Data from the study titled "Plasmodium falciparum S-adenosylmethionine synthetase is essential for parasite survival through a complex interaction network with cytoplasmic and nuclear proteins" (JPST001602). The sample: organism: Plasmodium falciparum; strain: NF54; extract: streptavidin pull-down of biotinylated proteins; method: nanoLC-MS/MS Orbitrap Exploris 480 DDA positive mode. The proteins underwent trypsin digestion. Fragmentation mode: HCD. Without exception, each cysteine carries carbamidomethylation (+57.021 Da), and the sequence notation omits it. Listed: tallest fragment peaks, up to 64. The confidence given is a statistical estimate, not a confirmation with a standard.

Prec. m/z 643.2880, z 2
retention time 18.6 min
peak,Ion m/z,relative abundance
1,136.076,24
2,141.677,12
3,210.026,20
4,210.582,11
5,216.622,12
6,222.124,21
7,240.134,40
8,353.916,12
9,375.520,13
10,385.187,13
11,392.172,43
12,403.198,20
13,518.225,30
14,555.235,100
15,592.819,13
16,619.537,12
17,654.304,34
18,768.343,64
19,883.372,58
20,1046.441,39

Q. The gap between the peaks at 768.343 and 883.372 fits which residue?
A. The gap comes to 115.029. The residue that fits is aspartate (D), residue mass 115.027.

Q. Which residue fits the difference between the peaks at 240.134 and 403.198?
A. The spacing comes out at 163.064. That corresponds to tyrosine (Y), residue mass 163.063.

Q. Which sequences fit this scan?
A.
* (pyro)-QKYDNVYGCR	0.99

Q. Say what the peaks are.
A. 392.17 (y3) | 555.24 (y4) | 654.30 (y5) | 768.34 (y6) | 883.37 (y7) | 1046.44 (y8) | 240.13 (b2) | 403.20 (b3) | 518.23 (b4) | 222.12 (b2-H2O) | 385.19 (b3-H2O) | 136.08 (immonium Y)